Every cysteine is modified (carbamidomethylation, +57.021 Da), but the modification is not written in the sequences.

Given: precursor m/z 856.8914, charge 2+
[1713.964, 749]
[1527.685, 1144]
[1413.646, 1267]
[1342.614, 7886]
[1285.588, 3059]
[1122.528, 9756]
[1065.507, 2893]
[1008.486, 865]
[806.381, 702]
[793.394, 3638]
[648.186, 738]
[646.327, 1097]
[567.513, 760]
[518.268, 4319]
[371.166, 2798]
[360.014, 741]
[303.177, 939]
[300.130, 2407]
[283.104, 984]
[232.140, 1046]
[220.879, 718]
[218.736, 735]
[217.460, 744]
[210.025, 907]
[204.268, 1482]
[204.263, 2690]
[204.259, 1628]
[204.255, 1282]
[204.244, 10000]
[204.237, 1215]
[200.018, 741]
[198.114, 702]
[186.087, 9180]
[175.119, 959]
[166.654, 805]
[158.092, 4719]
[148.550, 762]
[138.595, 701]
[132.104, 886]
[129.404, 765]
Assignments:
  175.119 y1 +R
  232.140 y2 +G
  303.177 y3 +A
  518.268 y6 +GGT
  646.327 y7 +Q
  793.394 y8 +F
  1008.486 y10 +SQ
  1065.507 y11 +G
  1122.528 y12 +G
  1285.588 y13 +Y
  1342.614 y14 +G
  1413.646 y15 +A
  1527.685 y16 +N
  186.087 b2 +NA
  300.130 b3 +N
  371.166 b4 +A
  283.104 b3-NH3
  158.092 a2
Peptide: NANAGYGGSQFQGGTAGR (very high)
Modified residues: none | Chemical formula: C70H105N25O26 | Calculated mass: 1711.7663 Da | Precursor mass error: +1.2 ppm | Explained intensity: 66% | Bonds covered: 13 of 17 | Precursor neutral mass: 1711.768 Da | Order taken from the database: N1-A2, S9-Q10, G13-T15

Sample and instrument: The sample was digested using trypsin. Measurements were performed with Q Exactive as the instrument.